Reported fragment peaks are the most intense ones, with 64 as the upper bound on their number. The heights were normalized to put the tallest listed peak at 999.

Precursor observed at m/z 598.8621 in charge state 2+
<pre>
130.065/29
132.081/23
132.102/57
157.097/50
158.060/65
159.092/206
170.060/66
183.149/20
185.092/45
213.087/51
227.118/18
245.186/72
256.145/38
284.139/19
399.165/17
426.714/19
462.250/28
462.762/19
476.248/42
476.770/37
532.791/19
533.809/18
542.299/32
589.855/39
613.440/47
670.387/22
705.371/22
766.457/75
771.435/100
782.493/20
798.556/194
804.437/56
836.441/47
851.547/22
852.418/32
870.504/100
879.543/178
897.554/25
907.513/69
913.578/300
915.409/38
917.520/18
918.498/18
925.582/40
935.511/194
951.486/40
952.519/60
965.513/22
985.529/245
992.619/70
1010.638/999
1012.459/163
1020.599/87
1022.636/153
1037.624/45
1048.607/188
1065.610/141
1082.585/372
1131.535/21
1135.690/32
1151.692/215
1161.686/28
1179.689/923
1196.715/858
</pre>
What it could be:
1. WPDGKRIVLL	0.99
Molecular formula: C57H93N15O13
Theoretical neutral mass: 1195.7077 Da
Precursor error: +1.6 ppm
Share of listed intensity explained: 50%
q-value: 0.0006
Protein match: Adenosylhomocysteinase 3 (AHCYL2, Q96HN2)
Residues: 509-518
Neutral mass: 1195.710 Da
Stretches of unproven order: G4-K5, R6-V8
Matched peaks: y1 = 132.102, imm. W = 159.092, y2 = 245.186, a2 = 256.145, b2 = 284.139, b3 = 399.165, b8²⁺ = 476.770, precursor-H2O²⁺ = 589.855, y5 = 613.440, y7 = 798.556, b7-NH3 = 836.441, y8 = 913.578, b8-NH3 = 935.511, b8 = 952.519, y9-H2O = 992.619, y9 = 1010.638, a9 = 1037.624, b9-NH3 = 1048.607, b9 = 1065.610, precursor = 1196.715

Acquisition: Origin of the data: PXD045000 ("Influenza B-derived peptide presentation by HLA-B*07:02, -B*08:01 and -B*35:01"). This sample is of Homo sapiens origin. The sample: strain: C1R.B*07:02; material: B-lymphoblastoid cells; genotype: transfected with HLA-B*07:02; treatment: uninfected; extract: HLA class I peptides immunopurified with W6/32 antibody; fraction: pool 8. The peptides were measured without protease digestion. Run on Q Exactive.